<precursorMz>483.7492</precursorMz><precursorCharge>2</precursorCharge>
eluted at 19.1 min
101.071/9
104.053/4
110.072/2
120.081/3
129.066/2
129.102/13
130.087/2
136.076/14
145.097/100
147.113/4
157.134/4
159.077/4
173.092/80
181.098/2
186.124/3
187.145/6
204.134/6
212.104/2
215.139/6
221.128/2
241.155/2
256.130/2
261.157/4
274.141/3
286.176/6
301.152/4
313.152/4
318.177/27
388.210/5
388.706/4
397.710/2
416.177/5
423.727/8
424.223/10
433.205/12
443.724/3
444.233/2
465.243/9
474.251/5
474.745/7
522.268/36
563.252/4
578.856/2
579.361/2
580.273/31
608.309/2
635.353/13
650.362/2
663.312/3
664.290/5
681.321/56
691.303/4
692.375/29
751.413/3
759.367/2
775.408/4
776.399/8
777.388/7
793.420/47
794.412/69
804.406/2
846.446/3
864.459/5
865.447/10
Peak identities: 145.097 [a2], 173.092 [b2], 794.412 [y7], 681.321 [y6], 580.273 [y5], 318.177 [y3], 129.102 [y1-H2O], 433.205 [y4], 424.223 [y8-H2O^2+], 865.447 [y8], 776.399 [y7-H2O], 474.745 [parent-H2O^2+], 187.145 [int LT-CO], 204.134 [y2], 286.176 [b3], 215.139 [int LT], 416.177 [y4-NH3], 664.290 [y6-NH3], 147.113 [y1], 301.152 [y3-NH3], 563.252 [y5-NH3], 120.081 [Imm-F], 663.312 [y6-H2O], 186.124 [y2-H2O], 397.710 [y7^2+], 130.087 [y1-NH3]
Possible sequences:
- TALTFDNGK (confidence 99%)
Calculated monoisotopic mass: 965.4818 Da | Precursor error: +2.1 ppm | Matched intensity: 65% | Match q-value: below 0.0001 | From protein: Putative outer membrane protein (Celly_1932, F0RD54) | Location: 714-722 | Protein's organism: Cellulophaga lytica | Order not shown by the fragments: none
Probable co-eluting peptide: TATGLGFGGGK, 2+, precursor 483.26. Ions: 261.157 [y3], 274.141 [b3], 465.243 [y5], 522.268 [y6], 635.353 [y7], 692.375 [y8], 793.420 [y9], 864.459 [y10]

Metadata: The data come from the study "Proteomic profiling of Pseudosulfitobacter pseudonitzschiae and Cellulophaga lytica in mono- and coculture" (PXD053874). Species listed for the study: Cellulophaga lytica and Pseudosulfitobacter pseudonitzschiae. Sample conditions: material: cells from agar colonies; medium: RMAR agar (1.2% agar). Digestion was done with trypsin. Which instrument and fragmentation? Orbitrap Exploris 480 and HCD.